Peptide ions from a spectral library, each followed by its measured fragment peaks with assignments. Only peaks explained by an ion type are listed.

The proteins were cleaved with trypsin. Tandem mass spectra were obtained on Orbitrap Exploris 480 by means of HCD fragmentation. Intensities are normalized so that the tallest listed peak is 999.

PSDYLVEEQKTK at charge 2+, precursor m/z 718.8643
[300.12,999] (b3+)
[861.46,833] (y7+)
[762.40,614] (y6+)
[463.18,556] (b4+)
[435.19,529] (a4+)
[974.55,516] (y8+)
[1339.67,424] (y11+)
[157.10,352] (a2+)
[129.10,349] (y1-H2O+)
[576.26,325] (b5+)
[185.09,301] (b2+)
[548.27,278] (a5+)
[1252.64,272] (y10+)
[1137.61,263] (y9+)
[633.35,263] (y5+)
[248.16,224] (y2+)
[282.11,215] (b3-H2O+)
[504.31,192] (y4+)
[376.26,183] (y3+)
[147.11,152] (y1+)
[136.08,147] (Y immonium)
[366.13,138] (internal SDY)
[675.33,128] (b6+)
[670.34,108] (y11++)
[744.39,99] (y6-H2O+)
[130.09,79] (y1-NH3+)
[257.16,76] (internal QK)
[230.15,75] (y2-H2O+)
[479.21,75] (internal SDYL)
[392.18,75] (internal DYL)
[279.10,68] (internal DY)
[843.46,65] (y7-H2O+)
[647.34,62] (a6+)
[558.25,60] (b5-H2O+)
[615.35,58] (y5-H2O+)
[277.15,58] (internal YL)
[486.22,58] (internal VEEQ)
[249.16,57] (internal YL-CO)
[258.11,57] (internal EQ)
[710.36,56] (prec-H2O++ M+1)
[486.30,55] (y4-H2O+)
[804.37,54] (b7+)
[387.15,53] (internal EEQ)
[251.10,52] (internal DY-CO)
[1321.66,47] (y11-H2O+)
[933.42,44] (b8+)
[709.86,44] (prec-H2O++)
[229.12,42] (internal VE)
[569.31,42] (y9++)
[844.44,42] (y7-NH3+)
ID confidence: very strong, 99%

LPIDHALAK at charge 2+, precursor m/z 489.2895
[432.75,999] (y8++)
[183.15,695] (a2+)
[654.35,542] (y6+)
[767.44,389] (y7+)
[129.10,297] (y1-H2O+)
[211.14,280] (b2+)
[147.11,252] (y1+)
[864.49,240] (y8+)
[539.33,200] (y5+)
[647.35,181] (b6+)
[437.21,178] (internal IDHA)
[534.26,171] (internal PIDHA)
[218.15,162] (y2+)
[130.09,154] (y1-NH3+)
[322.19,137] (internal HAL)
[402.27,103] (y4+)
[324.13,103] (internal DHA)
[326.17,87] (internal PID)
[331.23,73] (y3+)
[423.74,65] (y8-H2O++)
[384.22,59] (y7++)
[637.33,56] (y6-NH3+)
[619.35,55] (a6+)
[110.07,50] (H immonium)
[209.10,43] (internal HA)
[324.18,41] (b6++)
[201.12,40] (y2-NH3+)
[253.09,37] (internal DH)
[366.18,37] (internal IDH)
[200.14,34] (y2-H2O+)
[393.22,33] (internal HALA)
[463.23,33] (internal PIDH)
[327.68,32] (y6++)
[439.25,28] (b4+)
[636.34,28] (y6-H2O+)
ID confidence: very strong, 99%

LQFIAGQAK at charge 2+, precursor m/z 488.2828
[734.42,999] (y7+)
[474.26,863] (y5+)
[242.15,785] (b2+)
[120.08,616] (F immonium)
[587.35,440] (y6+)
[403.23,421] (y4+)
[225.12,314] (b2-NH3+)
[257.12,233] (internal AGQ)
[233.16,214] (internal FI-CO)
[845.45,209] (y8-NH3+)
[218.15,196] (y2+)
[129.10,189] (y1-H2O+)
[389.22,174] (b3+)
[261.16,142] (internal FI)
[147.11,125] (y1+)
[372.19,92] (b3-NH3+)
[214.15,74] (a2+)
[346.21,68] (y3+)
[329.18,65] (y3-NH3+)
[332.20,63] (internal FIA)
[186.09,59] (internal GQ)
[862.47,56] (y8+)
[386.20,55] (y4-NH3+)
[130.09,48] (y1-NH3+)
[129.07,48] (internal AG)
[200.14,47] (y2-H2O+)
[185.13,47] (internal IA)
[248.14,43] (internal QF-CO)
[328.20,43] (y3-H2O+)
[370.21,41] (internal IAGQ)
[276.13,39] (internal QF)
[717.39,39] (y7-NH3+)
ID confidence: very strong, 99%